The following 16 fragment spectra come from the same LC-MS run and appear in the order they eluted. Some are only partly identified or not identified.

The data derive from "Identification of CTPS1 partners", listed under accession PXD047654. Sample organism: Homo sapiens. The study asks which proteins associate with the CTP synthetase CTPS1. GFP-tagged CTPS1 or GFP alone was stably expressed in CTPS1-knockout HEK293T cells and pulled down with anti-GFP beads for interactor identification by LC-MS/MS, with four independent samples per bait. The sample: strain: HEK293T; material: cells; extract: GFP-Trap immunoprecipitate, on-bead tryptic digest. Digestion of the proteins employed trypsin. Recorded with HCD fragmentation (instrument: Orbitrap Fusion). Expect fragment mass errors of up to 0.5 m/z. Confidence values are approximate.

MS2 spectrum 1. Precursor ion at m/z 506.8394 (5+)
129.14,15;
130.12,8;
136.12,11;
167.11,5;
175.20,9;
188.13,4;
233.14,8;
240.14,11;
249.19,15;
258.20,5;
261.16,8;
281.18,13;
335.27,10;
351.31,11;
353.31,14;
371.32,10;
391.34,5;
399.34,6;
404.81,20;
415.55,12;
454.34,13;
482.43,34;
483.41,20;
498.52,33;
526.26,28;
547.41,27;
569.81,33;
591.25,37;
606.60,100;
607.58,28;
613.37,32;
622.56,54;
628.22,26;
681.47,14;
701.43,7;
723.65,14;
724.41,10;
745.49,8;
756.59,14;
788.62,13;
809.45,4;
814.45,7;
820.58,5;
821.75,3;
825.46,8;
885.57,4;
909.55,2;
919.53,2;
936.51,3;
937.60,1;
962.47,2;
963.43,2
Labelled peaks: 175.20 (y1+ +R) | 681.47 (y5+) | 809.45 (y6+ +Q) | 820.58 (y13++) | 547.41 (y13+++) | 591.25 (y14+++ +M) | 258.20 (b2+ +EK) | 371.32 (b3+ +L) | 240.14 (b2-H2O+) | 353.31 (b3-H2O+) | 613.37 (b5-H2O+)
What it could be:
- EKLEMEMEAARHEHQVM(+15.99)LM(+15.99)R: good

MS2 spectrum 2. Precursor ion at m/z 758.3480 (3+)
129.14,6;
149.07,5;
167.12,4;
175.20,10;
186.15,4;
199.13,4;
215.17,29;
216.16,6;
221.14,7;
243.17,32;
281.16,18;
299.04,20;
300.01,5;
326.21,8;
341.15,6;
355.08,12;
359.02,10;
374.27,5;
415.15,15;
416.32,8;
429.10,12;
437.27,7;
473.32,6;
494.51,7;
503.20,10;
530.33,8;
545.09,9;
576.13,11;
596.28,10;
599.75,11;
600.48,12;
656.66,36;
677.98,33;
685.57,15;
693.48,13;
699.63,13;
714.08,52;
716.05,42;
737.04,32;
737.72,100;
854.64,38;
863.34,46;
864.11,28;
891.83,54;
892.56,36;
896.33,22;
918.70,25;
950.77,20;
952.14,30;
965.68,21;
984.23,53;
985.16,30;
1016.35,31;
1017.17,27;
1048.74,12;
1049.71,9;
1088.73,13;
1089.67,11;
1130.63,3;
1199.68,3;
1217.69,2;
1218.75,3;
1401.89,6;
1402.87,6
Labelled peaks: 175.20 (y1+ +R) | 950.77 (y15++) | 1016.35 (y16++ +M) | 677.98 (y16+++) | 243.17 (b2+ +LE) | 374.27 (b3+ +M) | 503.20 (b4+ +E) | 494.51 (b12+++) | 854.64 (b14++ +QV) | 984.23 (b16++ +M(+15.99)L) | 656.66 (b16+++) | 215.17 (a2+)
What it could be:
- LEMEM(+15.99)EAARHEHQVM(+15.99)LMR: tentative
- LEMEMEAARHEHQVM(+15.99)LM(+15.99)R: speculative
- LEMEM(+15.99)EAARHEHQVMLM(+15.99)R: speculative

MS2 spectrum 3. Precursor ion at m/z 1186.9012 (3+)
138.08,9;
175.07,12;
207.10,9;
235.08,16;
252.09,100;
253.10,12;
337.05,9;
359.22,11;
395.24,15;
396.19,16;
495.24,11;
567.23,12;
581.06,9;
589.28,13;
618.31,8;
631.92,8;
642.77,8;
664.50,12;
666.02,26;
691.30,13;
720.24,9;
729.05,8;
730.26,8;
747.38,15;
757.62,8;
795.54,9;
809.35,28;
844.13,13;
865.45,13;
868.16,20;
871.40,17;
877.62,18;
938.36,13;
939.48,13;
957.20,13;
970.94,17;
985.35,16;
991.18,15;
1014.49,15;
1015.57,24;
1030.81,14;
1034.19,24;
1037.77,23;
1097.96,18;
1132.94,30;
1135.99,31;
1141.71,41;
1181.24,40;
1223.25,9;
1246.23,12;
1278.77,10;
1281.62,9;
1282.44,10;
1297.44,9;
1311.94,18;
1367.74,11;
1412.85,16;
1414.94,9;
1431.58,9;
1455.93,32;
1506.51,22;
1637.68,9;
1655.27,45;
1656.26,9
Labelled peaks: 175.07 (y1+ +R) | 395.24 (y3+ +YG) | 567.23 (y5+ +GD) | 809.35 (y7+ +QN) | 938.36 (y8+ +E) | 1278.77 (y11+ +LQV) | 252.09 (b2+ +HN) | 666.02 (b12++) | 747.38 (b13++ +Y) | 868.16 (b15++ +LQ) | 235.08 (b2-NH3+) | 1655.27 (b29-H2O++) | 1181.24 (p-H2O+++)
What it could be:
- HNPTVTGHQEQTYLQKETSTLQVEQNGDYGR: good

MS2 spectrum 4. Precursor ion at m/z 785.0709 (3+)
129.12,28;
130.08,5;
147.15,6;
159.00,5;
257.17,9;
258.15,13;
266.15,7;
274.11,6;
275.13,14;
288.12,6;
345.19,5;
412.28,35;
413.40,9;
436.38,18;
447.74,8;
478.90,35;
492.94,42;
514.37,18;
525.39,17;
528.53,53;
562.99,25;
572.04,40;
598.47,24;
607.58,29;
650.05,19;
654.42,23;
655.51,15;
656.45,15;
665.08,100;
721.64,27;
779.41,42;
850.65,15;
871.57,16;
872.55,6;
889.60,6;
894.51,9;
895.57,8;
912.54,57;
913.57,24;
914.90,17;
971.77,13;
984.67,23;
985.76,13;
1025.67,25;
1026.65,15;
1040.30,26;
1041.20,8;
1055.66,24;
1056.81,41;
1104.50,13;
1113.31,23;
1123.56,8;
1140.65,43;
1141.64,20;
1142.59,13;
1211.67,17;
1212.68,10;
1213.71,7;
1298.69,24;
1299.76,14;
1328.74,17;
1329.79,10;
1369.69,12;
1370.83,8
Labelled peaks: 147.15 (y1+ +K) | 275.13 (y2+ +Q) | 412.28 (y3+ +H) | 525.39 (y4+ +I) | 654.42 (y5+ +E) | 912.54 (y7+ +EE) | 1025.67 (y8+ +L) | 1140.65 (y9+ +D) | 1211.67 (y10+ +A) | 1298.69 (y11+ +S) | 650.05 (y11++) | 1369.69 (y12+ +A) | 1056.81 (y19++) | 1113.31 (y20++ +L) | 871.57 (b8+) | 436.38 (b8++) | 984.67 (b9+ +L) | 492.94 (b9++) | 1055.66 (b10+ +A) | 528.53 (b10++) | 572.04 (b11++ +S) | 607.58 (b12++ +A) | 1328.74 (b13+ +D) | 665.08 (b13++) | 721.64 (b14++ +L) | 850.65 (b16++ +EE) | 914.90 (b17++ +E) | 971.77 (b18++ +I) | 1040.30 (b19++ +H) | 257.17 (y2-H2O+) | 258.15 (y2-NH3+) | 894.51 (y7-H2O+) | 1123.56 (y9-NH3+) | 562.99 (b11-H2O++) | 598.47 (b12-H2O++) | 129.12 (y1-H2O+ or y2-H2O++) | 779.41 (p-H2O+++) | 413.40 (y3+ iso1) | 872.55 (b8+ iso1) | 913.57 (y7+ iso1) | 985.76 (b9+ iso1) | 1026.65 (y8+ iso1) | 1141.64 (y9+ iso1) | 1212.68 (y10+ iso1) | 1299.76 (y11+ iso1) | 1329.79 (b13+ iso1) | 1370.83 (y12+ iso1)
What it could be:
- KLADRESALASADLEEEIHQK: firm

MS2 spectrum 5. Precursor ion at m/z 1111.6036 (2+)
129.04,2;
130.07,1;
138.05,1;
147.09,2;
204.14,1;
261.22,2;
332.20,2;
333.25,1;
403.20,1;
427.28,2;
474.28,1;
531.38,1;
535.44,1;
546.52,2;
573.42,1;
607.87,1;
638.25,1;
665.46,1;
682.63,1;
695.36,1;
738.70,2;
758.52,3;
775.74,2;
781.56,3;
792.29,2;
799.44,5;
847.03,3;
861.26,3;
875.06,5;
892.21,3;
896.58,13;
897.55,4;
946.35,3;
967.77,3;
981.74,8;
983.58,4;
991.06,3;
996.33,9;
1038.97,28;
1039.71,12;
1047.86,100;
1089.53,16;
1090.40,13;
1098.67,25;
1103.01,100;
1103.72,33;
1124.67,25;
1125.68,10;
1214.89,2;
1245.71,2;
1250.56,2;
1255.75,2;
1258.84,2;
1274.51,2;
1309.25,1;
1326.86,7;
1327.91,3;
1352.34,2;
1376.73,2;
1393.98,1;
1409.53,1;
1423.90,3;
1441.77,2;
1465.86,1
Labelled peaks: 261.22 (y2+ +NK) | 573.42 (y6+) | 758.52 (y8+ +GQ) | 1098.67 (y11+ +RIA) | 1326.86 (y13+ +LD) | 799.44 (y15++ +RD) | 892.21 (y17++ +GQ) | 781.56 (b7+) | 896.58 (b8+ +D) | 1124.67 (b10+ +LD) | 875.06 (b16++) | 946.35 (b18++ +AA) | 1038.97 (b20++ +AN) | 1423.90 (y14-H2O+) | 1103.01 (p-H2O++) | 897.55 (b8+ iso1) | 1125.68 (b10+ iso1) | 1327.91 (y13+ iso1)
What it could be:
- LTPQGQRDLDRIAGQVAAANK: firm

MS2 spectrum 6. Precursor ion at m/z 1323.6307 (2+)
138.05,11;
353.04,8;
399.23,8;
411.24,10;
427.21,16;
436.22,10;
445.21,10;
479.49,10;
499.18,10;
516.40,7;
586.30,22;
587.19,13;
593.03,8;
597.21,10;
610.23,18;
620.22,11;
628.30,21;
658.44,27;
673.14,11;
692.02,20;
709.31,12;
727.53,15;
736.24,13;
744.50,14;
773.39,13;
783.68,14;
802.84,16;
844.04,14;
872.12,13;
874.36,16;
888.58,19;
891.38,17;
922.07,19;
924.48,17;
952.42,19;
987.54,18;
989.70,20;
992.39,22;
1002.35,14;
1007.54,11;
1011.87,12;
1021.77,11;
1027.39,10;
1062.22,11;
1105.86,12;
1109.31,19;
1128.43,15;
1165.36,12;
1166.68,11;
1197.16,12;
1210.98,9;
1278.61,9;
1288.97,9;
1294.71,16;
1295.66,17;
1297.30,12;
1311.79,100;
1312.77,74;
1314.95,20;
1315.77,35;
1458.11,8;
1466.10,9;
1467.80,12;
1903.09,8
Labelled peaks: 445.21 (y4+) | 658.44 (y6+ +RG) | 773.39 (y7+ +D) | 1311.79 (y12+) | 1467.80 (y14+ +GV) | 1903.09 (y19+) | 1166.68 (y23++) | 516.40 (b5+) | 744.50 (b7+ +EV) | 427.21 (y4-H2O+) | 1294.71 (y12-NH3+) | 411.24 (b4-H2O+) | 499.18 (b5-NH3+) | 628.30 (b6-NH3+) | 1314.95 (p-H2O++) | 1312.77 (y12+ iso1)
What it could be:
- AENNSEVGASGYGVPGPTWDRGANLK: good

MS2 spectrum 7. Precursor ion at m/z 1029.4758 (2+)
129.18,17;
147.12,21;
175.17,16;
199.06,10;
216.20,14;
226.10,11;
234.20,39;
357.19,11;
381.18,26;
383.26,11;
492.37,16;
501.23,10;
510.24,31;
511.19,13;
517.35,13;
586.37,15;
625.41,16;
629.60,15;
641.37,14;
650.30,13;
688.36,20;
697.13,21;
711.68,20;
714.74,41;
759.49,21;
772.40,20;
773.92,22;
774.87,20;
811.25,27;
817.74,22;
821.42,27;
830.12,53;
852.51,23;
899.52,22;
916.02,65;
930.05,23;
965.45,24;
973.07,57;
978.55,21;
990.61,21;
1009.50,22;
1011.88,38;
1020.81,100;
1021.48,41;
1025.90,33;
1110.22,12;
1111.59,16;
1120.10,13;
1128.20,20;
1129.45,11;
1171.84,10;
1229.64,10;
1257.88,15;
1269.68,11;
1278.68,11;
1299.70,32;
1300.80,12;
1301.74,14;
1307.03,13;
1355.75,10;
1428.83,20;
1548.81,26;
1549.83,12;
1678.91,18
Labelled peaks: 147.12 (y1+ +K) | 234.20 (y2+ +S) | 381.18 (y3+ +F) | 510.24 (y4+ +E) | 625.41 (y5+ +D) | 1299.70 (y11+) | 650.30 (y11++) | 1428.83 (y12+ +E) | 714.74 (y12++) | 830.12 (y14++ +TE) | 916.02 (y16++ +GD) | 973.07 (y17++ +N) | 501.23 (b5+) | 759.49 (b7+ +EE) | 1548.81 (b14+) | 129.18 (y1-H2O+) | 216.20 (y2-H2O+) | 492.37 (y4-H2O+) | 383.26 (b4-NH3+) | 1020.81 (p-H2O++) | 511.19 (y4+ iso1) | 1300.80 (y11+ iso1) | 1549.83 (b14+ iso1)
What it could be:
- LNGDTEEGFNRLSDEFSK: firm

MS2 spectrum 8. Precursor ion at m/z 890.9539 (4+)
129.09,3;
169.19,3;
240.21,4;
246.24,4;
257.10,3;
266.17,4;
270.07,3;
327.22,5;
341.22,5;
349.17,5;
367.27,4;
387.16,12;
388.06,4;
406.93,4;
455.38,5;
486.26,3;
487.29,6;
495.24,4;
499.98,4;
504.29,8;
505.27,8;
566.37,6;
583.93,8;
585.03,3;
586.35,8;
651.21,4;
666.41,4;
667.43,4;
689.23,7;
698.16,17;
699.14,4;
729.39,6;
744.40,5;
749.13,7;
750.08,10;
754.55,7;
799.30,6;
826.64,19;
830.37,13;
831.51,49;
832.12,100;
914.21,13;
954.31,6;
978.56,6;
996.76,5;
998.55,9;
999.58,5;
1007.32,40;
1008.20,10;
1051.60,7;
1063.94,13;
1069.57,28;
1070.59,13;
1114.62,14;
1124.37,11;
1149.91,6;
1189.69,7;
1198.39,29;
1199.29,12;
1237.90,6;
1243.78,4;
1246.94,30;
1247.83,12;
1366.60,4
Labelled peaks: 246.24 (y2+ +VK) | 586.35 (y6+) | 754.55 (y8+ +PA) | 749.13 (y14++) | 914.21 (y18++) | 1007.32 (y20++ +GE) | 1063.94 (y21++ +L) | 1149.91 (y23++ +AT) | 1198.39 (y24++ +P) | 1246.94 (y25++ +P) | 831.51 (y25+++) | 504.29 (b5+) | 729.39 (b7+ +PQ) | 830.37 (b8+ +T) | 998.55 (b10+ +PA) | 1069.57 (b11+ +A) | 583.93 (b12++ +P) | 129.09 (y1-H2O+) | 486.26 (b5-H2O+) | 1051.60 (b11-H2O+) | 999.58 (b10+ iso1) | 1070.59 (b11+ iso1)
What it could be:
- TPSAFPQTPAAPPATLGEGSADTEDRKLPAPGADVK: good

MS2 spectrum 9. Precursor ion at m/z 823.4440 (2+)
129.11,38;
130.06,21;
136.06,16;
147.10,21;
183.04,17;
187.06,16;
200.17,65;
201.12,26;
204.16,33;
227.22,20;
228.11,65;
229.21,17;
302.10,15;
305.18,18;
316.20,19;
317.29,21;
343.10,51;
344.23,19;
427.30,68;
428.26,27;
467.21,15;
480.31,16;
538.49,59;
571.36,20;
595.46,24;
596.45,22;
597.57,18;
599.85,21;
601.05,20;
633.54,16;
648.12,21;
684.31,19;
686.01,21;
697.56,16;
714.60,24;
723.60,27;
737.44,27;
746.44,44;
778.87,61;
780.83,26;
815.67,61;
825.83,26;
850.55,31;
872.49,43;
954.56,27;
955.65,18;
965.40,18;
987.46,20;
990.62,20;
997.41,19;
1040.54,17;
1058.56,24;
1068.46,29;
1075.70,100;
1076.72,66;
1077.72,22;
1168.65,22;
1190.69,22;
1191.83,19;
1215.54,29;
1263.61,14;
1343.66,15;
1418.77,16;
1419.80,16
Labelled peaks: 147.10 (y1+ +K) | 204.16 (y2+ +G) | 317.29 (y3+ +L) | 480.31 (y4+ +Y) | 737.44 (y6+ +QE) | 850.55 (y7+ +L) | 1075.70 (y9+ +PK) | 538.49 (y9++) | 1190.69 (y10+ +D) | 1418.77 (y12+ +DI) | 228.11 (b2+ +NL) | 343.10 (b3+ +D) | 571.36 (b5+ +ID) | 129.11 (y1-H2O+) | 187.06 (y2-NH3+) | 200.17 (a2+) | 136.06 (immonium Y) | 1076.72 (y9+ iso1) | 1191.83 (y10+ iso1) | 1419.80 (y12+ iso1)
What it could be:
- NLDIDPKLQEYLGK: firm

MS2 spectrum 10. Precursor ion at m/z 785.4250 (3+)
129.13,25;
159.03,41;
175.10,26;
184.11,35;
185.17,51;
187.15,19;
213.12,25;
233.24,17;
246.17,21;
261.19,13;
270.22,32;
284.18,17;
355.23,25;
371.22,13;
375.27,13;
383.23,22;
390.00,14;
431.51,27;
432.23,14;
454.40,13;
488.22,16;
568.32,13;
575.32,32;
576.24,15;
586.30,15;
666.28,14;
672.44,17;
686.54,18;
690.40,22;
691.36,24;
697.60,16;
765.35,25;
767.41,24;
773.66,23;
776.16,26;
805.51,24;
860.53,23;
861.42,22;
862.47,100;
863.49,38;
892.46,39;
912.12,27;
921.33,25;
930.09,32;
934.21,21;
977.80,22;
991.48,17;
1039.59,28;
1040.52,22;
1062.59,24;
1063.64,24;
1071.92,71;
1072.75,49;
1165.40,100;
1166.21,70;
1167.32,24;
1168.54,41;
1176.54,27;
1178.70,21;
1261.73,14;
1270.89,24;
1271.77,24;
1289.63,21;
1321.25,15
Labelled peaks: 175.10 (y1+ +R) | 246.17 (y2+ +A) | 765.35 (y7+) | 862.47 (y8+ +P) | 991.48 (y9+ +E) | 1176.54 (y11+ +NA) | 1289.63 (y12+ +I) | 930.09 (y17++) | 1071.92 (y20++ +GLL) | 213.12 (b2+ +IV) | 270.22 (b3+ +G) | 1178.70 (b11+) | 185.17 (a2+) | 383.23 (b4+ or y7++) | 1062.59 (y10+ or y20-H2O++) | 863.49 (y8+ iso1)
What it could be:
- IVGLLAQLEKINAEPSESDTAR: firm

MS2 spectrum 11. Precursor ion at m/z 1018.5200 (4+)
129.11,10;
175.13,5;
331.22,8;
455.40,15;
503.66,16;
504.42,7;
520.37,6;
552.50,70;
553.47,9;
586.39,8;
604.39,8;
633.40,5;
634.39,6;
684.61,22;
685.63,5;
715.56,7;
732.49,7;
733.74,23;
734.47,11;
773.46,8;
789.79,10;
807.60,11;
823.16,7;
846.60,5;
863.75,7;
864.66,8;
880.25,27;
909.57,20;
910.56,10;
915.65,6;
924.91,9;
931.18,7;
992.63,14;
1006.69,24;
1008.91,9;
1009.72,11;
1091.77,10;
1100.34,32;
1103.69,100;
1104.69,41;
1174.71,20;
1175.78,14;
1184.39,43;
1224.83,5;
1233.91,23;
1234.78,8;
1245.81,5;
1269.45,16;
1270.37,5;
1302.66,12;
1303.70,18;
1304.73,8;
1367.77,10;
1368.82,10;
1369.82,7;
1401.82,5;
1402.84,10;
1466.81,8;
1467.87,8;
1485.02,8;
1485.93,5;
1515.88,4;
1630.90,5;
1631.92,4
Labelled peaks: 331.22 (y3+ +PSK) | 715.56 (y7+) | 909.57 (y9+ +PP) | 455.40 (y9++) | 1006.69 (y10+ +P) | 1103.69 (y11+ +P) | 552.50 (y11++) | 1174.71 (y12+ +A) | 1245.81 (y13+ +A) | 604.39 (b5+) | 1367.77 (b12+) | 684.61 (b12++) | 1466.81 (b13+ +V) | 807.60 (b14++ +F) | 992.63 (b17++ +LQE) | 1100.34 (b19++ +KS) | 1184.39 (b21++ +PA) | 789.79 (b21+++) | 1233.91 (b22++ +V) | 1269.45 (b23++ +A) | 1485.02 (b28++) | 586.39 (b5-H2O+) | 1224.83 (b22-H2O++) | 129.11 (a1+ or y1-H2O+) | 880.25 (b24+++ or y19-NH3++) | 910.56 (y9+ iso1) | 1104.69 (y11+ iso1) | 1175.78 (y12+ iso1) | 1368.82 (b12+ iso1) | 1467.87 (b13+ iso1)
What it could be:
- RQAFTPSSTMMEVFLQEKSPAVATSTAAPPPPSSPLPSK: firm

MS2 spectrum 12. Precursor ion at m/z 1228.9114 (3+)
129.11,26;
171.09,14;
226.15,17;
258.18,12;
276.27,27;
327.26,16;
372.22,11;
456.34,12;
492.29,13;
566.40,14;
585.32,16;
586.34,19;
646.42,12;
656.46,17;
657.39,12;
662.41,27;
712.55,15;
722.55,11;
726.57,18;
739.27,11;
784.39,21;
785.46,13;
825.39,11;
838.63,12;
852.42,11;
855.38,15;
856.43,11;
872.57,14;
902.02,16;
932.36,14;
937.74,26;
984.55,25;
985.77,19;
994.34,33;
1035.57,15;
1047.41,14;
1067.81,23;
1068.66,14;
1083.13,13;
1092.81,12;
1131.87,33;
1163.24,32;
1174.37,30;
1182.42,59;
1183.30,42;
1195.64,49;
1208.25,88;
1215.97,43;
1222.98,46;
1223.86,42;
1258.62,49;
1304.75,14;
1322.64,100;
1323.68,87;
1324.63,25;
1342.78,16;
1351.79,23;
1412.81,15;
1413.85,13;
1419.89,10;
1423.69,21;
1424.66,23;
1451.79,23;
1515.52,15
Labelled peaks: 276.27 (y2+ +EK) | 492.29 (y4+ +TD) | 855.38 (y7+ +ESM(+15.99)) | 1322.64 (y12+) | 1423.69 (y13+ +T) | 1515.52 (y27++) | 1163.24 (y31+++) | 1195.64 (y32+++ +P) | 327.26 (b3+ +TPK) | 456.34 (b4+ +E) | 585.32 (b5+ +E) | 656.46 (b6+ +A) | 784.39 (b7+ +Q) | 1412.81 (b13+) | 937.74 (b17++) | 994.34 (b18++ +L) | 1067.81 (b19++ +F) | 1131.87 (b20++ +Q) | 1182.42 (b21++ +T) | 129.11 (y1-H2O+) | 258.18 (y2-H2O+) | 984.55 (b9+ or y8+) | 1222.98 (p-H2O+++) | 785.46 (b7+ iso1) | 1323.68 (y12+ iso1) | 1413.85 (b13+ iso1) | 1424.66 (y13+ iso1)
What it could be:
- TPKEEAQSLEDLAGFKELFQTPGPSEESM(+15.99)TDEK: firm

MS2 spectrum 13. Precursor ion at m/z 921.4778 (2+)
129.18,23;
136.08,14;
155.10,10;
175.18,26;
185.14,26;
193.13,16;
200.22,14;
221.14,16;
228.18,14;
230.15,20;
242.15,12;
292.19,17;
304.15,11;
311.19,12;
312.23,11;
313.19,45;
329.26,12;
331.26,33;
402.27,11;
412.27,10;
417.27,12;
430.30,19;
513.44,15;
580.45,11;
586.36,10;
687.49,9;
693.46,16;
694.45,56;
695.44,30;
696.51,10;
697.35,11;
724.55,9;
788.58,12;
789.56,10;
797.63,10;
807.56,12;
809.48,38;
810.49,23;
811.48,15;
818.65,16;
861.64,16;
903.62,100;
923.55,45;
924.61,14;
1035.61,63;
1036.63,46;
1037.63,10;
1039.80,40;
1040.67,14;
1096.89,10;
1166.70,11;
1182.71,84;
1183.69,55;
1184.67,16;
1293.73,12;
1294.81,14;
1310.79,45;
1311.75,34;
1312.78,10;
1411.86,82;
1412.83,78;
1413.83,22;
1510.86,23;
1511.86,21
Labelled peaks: 304.15 (y2+ +ER) | 417.27 (y3+ +I) | 580.45 (y4+ +Y) | 694.45 (y5+ +N) | 809.48 (y6+ +D) | 1035.61 (y8+ +IL) | 1182.71 (y9+ +F) | 1310.79 (y10+ +Q) | 1411.86 (y11+ +T) | 1510.86 (y12+ +V) | 331.26 (b3+ +TTQ) | 430.30 (b4+ +V) | 1293.73 (y10-NH3+) | 861.64 (y14-H2O++) | 185.14 (b2-H2O+) | 313.19 (b3-H2O+) | 412.27 (b4-H2O+) | 513.44 (b5-H2O+) | 402.27 (a4+) | 175.18 (y1+ or a2+) | 136.08 (immonium Y) | 695.44 (y5+ iso1) | 810.49 (y6+ iso1) | 1036.63 (y8+ iso1) | 1183.69 (y9+ iso1) | 1311.75 (y10+ iso1) | 1412.83 (y11+ iso1) | 1511.86 (y12+ iso1)
What it could be:
- TTQVTQFILDNYIER isolated at M+1: good

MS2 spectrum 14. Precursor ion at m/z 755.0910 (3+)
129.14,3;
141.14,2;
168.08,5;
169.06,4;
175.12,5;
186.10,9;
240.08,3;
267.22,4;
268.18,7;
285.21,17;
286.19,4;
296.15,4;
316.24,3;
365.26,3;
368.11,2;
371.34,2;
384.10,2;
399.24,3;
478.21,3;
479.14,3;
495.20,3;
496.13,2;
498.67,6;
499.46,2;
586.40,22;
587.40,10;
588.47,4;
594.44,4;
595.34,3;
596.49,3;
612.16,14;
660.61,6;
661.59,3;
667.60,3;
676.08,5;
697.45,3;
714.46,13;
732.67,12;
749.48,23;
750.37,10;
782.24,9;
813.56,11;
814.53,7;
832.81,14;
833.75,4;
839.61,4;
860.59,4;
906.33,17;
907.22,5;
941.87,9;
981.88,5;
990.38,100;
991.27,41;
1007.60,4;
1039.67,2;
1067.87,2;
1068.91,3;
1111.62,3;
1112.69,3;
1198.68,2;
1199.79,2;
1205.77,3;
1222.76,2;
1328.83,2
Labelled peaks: 175.12 (y1+ +R) | 1222.76 (y11+) | 612.16 (y11++) | 676.08 (y12++ +Q) | 732.67 (y13++ +L) | 782.24 (y14++ +V) | 832.81 (y15++ +T) | 906.33 (y16++ +F) | 941.87 (y17++ +A) | 990.38 (y18++ +P) | 1039.67 (y19++ +V) | 186.10 (b2+ +QG) | 285.21 (b3+ +V) | 168.08 (b2-H2O+) | 267.22 (b3-H2O+) | 268.18 (b3-NH3+) | 749.48 (p-H2O+++)
What it could be:
- QGVPAFTVLQPEGPLAVLRDR: firm

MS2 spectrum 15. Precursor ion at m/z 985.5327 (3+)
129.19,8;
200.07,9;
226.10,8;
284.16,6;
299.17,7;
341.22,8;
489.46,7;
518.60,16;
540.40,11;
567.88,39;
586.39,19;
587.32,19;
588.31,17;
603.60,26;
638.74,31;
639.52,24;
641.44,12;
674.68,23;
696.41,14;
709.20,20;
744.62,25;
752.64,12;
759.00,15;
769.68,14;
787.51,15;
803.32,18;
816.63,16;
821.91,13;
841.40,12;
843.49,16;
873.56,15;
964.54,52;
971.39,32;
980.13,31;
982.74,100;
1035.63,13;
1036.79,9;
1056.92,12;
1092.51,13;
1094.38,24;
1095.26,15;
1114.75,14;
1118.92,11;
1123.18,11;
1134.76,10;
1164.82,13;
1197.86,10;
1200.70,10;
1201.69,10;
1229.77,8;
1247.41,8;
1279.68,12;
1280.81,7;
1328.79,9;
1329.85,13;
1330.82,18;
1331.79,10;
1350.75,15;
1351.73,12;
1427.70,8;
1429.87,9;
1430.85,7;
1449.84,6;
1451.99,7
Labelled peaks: 964.54 (y8+) | 1279.68 (y11+ +DSL) | 1350.75 (y12+ +A) | 1449.84 (y13+ +V) | 200.07 (b3++ +RIE) | 696.41 (b6+ +PLS) | 1035.63 (b9+ +PEL) | 518.60 (b9++) | 1134.76 (b10+ +V) | 567.88 (b10++) | 603.60 (b11++ +A) | 638.74 (b12++ +A) | 674.68 (b13++ +A) | 803.32 (b16++ +SAV) | 587.32 (y5-H2O+) | 1329.85 (b13-H2O+) | 1330.82 (b13-NH3+) | 744.62 (b15-H2O++) | 1164.82 (y10+ or y23-H2O++) | 1036.79 (b9+ iso1) | 1280.81 (y11+ iso1) | 1331.79 (b13-NH3+ iso1) | 1351.73 (y12+ iso1)
What it could be:
- RIEPLSPELVAAASAVADSLPFDKQTTK: good

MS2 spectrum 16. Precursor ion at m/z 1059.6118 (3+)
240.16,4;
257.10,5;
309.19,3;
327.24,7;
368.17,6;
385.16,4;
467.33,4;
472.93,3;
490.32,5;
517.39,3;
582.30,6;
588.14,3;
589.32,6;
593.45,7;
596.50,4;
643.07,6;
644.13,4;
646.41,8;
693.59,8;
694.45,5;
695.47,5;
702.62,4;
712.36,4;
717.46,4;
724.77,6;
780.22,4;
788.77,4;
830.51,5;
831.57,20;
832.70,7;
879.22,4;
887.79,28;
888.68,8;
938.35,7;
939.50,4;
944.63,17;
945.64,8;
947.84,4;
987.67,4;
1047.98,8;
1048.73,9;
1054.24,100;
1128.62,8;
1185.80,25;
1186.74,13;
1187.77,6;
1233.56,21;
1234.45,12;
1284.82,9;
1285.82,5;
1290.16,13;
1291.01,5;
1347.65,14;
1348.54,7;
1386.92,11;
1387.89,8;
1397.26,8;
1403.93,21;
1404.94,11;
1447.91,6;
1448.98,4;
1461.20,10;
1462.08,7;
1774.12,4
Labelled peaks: 517.39 (y5+) | 646.41 (y6+ +E) | 831.57 (y8+ +GK) | 944.63 (y9+ +I) | 472.93 (y9++) | 1185.80 (y12+ +GAI) | 593.45 (y12++) | 1284.82 (y13+ +V) | 643.07 (y13++) | 1447.91 (y14+ +Y) | 724.77 (y14++) | 788.77 (y15++ +Q) | 1774.12 (y17+ +PT) | 1233.56 (y23++) | 1290.16 (y24++ +I) | 1347.65 (y25++ +D) | 1397.26 (y26++ +V) | 1461.20 (y27++ +Q) | 257.10 (b2+ +QQ) | 385.16 (b3+ +Q) | 712.36 (b6+ +VDI) | 596.50 (b10++) | 1403.93 (b12+ +LV) | 702.62 (b12++) | 240.16 (b2-NH3+) | 368.17 (b3-NH3+) | 467.33 (b4-NH3+) | 582.30 (b5-NH3+) | 1386.92 (b12-NH3+) | 987.67 (b17-H2O++) | 887.79 (y17++ or b24+++) | 1128.62 (y11+ or y21++) | 832.70 (y8+ iso1) | 945.64 (y9+ iso1) | 1186.74 (y12+ iso1) | 1285.82 (y13+ iso1) | 1404.94 (b12+ iso1) | 1448.98 (y14+ iso1)
What it could be:
- QQQVDIPLRLLVPTQYVGAIIGKEGATIR: firm